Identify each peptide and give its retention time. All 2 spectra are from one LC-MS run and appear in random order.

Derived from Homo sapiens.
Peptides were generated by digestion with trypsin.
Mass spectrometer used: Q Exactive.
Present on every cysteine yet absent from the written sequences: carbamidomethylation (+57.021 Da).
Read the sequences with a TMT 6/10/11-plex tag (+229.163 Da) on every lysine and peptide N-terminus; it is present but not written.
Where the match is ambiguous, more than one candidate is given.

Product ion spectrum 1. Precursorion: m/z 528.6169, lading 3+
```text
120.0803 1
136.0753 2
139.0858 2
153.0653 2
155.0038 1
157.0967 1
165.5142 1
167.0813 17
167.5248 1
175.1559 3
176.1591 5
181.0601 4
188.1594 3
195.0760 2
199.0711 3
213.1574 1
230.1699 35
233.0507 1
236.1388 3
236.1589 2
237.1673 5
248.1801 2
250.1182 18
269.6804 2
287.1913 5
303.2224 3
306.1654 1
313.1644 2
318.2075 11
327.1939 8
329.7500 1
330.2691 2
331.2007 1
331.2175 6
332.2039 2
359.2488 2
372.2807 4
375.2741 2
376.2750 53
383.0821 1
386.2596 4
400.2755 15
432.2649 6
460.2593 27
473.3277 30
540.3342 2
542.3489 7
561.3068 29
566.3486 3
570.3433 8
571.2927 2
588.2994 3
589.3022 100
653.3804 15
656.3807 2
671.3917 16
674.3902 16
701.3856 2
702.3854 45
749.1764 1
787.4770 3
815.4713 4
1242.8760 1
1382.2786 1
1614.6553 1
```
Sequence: TEELIES[+79.9663]PK
ID confidence: firm
Alternatives: none found
Explained peaks: y1 376.2750, y2 473.3277, y2^2 237.1673, b1 331.2175, b2 460.2593, b3 589.3022, b4 702.3854, b5 815.4713, y1-17 359.2488, y3-98 542.3489, y4-98 671.3917, b3-18 571.2927, a1 303.2224, a2 432.2649, a3 561.3068, a4 674.3902, a5 787.4770, whole tag 230.1699
Eluted at 60.0 min

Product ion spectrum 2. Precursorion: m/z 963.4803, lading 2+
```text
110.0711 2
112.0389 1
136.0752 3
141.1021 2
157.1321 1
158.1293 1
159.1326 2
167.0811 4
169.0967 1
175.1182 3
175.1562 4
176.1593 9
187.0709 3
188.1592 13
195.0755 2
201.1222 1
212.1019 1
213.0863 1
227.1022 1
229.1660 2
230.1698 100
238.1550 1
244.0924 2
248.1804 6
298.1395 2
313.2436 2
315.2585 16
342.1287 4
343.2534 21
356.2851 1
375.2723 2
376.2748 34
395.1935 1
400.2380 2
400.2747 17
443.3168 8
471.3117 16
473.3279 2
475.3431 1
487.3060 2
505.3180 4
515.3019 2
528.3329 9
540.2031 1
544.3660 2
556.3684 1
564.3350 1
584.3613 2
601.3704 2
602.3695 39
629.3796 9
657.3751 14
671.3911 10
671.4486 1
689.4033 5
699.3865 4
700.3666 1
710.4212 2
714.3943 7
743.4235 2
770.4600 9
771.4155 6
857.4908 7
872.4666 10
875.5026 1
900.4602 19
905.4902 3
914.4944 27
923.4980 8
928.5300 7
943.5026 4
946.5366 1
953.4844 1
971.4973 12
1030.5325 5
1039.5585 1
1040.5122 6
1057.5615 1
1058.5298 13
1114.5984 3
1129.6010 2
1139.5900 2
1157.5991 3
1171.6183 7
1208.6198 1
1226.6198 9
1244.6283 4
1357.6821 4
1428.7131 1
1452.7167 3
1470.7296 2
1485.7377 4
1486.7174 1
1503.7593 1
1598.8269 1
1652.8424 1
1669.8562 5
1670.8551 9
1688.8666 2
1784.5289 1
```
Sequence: LGAGEGGEASVS[+79.9663]PEK
ID confidence: firm
Alternatives: none found
Explained peaks: y1 376.2748, y2 505.3180, y3 602.3695, b1 343.2534, b2 400.2747, b3 471.3117, b4 528.3329, b5 657.3751, b6 714.3943, b7 771.4155, b8 900.4602, b9 971.4973, b10 1058.5298, b11 1157.5991, y2-18 487.3060, y3-18 584.3613, y4-98 671.3911, y5-98 770.4600, y6-98 857.4908, y7-98 928.5300, y8-98 1057.5615, y9-98 1114.5984, y10-98 1171.6183, y12-98 1357.6821, y13-98 1428.7131, y14-98 1485.7377, b9-18 953.4844, b10-18 1040.5122, b11-18 1139.5900, b12-98 1226.6198, b14-98 1452.7167, a1 315.2585, a3 443.3168, a5 629.3796, a7 743.4235, a8 872.4666, a9 943.5026, a10 1030.5325, a11 1129.6010, p-98^2 914.4944, internal GE 187.0709, internal PE 227.1022, internal GEG 244.0924, whole tag 230.1698
Eluted at 54.5 min